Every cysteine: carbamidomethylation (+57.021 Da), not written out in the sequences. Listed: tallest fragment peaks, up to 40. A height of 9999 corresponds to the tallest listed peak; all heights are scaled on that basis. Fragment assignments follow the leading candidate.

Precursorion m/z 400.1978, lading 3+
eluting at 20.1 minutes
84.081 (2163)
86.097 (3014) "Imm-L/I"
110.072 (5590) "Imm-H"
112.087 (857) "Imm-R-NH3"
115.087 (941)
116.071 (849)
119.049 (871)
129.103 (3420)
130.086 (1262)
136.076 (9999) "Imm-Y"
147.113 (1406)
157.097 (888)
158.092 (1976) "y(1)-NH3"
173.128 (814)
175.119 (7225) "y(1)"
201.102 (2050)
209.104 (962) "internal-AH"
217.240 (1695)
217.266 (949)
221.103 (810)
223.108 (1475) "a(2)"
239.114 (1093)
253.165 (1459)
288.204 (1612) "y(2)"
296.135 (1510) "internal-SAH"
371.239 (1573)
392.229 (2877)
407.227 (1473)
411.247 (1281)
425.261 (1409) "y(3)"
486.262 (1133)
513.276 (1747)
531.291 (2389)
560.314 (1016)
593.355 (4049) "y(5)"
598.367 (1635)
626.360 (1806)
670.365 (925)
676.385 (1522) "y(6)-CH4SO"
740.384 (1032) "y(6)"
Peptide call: YSAHM[+15.9949]PAHLR 99%
Mods: oxidation on M5; Molecular formula: C52H79N17O14S; Intensity explained: 52%; Source protein: Marginal zone B- and B1-cell-specific protein (Mzb1, Q9D8I1); Position in protein: 39-48; Species: Mus musculus

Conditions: Organism of origin: Mus musculus. Conditions of this sample: strain: C57BL/6; material: jejunum enterocytes. Enzymatic digestion was performed using trypsin. The method of fragmentation was HCD.